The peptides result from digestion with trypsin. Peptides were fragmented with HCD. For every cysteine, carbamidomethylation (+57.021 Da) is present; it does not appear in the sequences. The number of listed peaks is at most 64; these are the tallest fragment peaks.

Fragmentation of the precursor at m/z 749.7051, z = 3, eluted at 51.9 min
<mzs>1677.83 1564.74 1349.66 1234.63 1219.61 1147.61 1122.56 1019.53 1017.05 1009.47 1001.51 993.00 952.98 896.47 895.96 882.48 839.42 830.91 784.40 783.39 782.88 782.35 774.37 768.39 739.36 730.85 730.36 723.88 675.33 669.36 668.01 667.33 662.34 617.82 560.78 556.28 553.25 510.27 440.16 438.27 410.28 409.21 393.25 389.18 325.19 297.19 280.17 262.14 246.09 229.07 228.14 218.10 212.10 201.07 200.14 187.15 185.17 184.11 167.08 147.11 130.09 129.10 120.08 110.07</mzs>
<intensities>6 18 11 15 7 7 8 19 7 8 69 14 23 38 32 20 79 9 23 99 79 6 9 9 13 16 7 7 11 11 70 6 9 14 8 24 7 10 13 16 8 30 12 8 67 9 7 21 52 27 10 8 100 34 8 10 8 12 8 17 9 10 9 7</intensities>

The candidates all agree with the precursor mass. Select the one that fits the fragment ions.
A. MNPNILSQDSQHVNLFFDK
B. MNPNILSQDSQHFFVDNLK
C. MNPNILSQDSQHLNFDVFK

A (MNPNILSQDSQHVNLFFDK). Compare the matched b and y ions: 22 for A, 18 for B and 19 for C.

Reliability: secure
Fragment annotation:
ion	m/z
H immonium	110.07
F immonium	120.08
y(1)-H2O+	129.10
y(1)-NH3+	130.09
y(1)+	147.11
NP-CO internal	184.11
NI-CO internal	200.14
NP internal	212.10
a(2)+	218.10
NI internal	228.14
b(2)-NH3+	229.07
b(2)+	246.09
y(2)+	262.14
PNI internal	325.19
y(3)+	409.21
PNIL internal	438.27
b(4)-NH3+	440.16
y(8)++	510.27
b(5)-NH3+	553.25
y(4)+	556.28
y(10)++	617.82
y(17)+++	668.01
y(5)+	669.36
y(11)++	675.33
y(12)-H2O++	730.36
y(12)-NH3++	730.85
y(12)++	739.36
y(13)-NH3++	774.37
y(13)++	782.88
y(13)++ M+1	783.39
y(14)-NH3++	830.91
y(14)++	839.42
y(7)+	882.48
y(15)++	895.96
y(15)++ M+1	896.47
y(16)++	952.98
y(17)-NH3++	993.00
y(17)++	1001.51
y(8)+	1019.53
y(9)+	1147.61
y(10)+	1234.63
y(11)+	1349.66
y(13)+	1564.74
y(14)+	1677.83